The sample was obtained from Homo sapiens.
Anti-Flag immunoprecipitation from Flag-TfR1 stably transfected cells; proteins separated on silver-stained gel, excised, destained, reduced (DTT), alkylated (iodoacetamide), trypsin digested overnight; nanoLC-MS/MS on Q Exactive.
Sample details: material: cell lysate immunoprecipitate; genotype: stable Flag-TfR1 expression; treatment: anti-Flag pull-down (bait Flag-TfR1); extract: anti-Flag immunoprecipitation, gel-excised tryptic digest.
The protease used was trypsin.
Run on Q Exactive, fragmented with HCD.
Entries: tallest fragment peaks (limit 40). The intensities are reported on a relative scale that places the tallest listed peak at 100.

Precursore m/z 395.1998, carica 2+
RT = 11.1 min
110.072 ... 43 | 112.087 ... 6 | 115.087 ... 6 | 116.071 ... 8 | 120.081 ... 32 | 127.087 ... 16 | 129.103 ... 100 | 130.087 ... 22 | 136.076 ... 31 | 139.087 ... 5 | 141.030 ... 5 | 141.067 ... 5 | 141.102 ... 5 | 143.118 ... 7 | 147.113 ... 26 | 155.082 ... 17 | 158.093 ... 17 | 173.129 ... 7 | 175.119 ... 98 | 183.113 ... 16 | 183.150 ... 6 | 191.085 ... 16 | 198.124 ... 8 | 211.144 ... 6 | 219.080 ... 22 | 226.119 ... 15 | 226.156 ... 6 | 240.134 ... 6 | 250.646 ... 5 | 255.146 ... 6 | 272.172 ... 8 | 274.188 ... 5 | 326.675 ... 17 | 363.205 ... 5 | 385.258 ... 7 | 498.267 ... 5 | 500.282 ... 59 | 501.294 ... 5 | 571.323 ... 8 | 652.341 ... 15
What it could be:
#1 M(+15.99)AAPIDR - 0.55
Precursor neutral mass: 788.385 Da
What each peak is:
- Imm-R-NH3, 112.087
- b2-CH4SO, 155.082
- y1-NH3, 158.093
- y1, 175.119
- a2, 191.085
- b2, 219.080
- b3-CH4SO, 226.119
- internal AAP, 240.134
- y4++, 250.646
- prec-CH4SO++, 363.205
- y4, 500.282
- y5, 571.323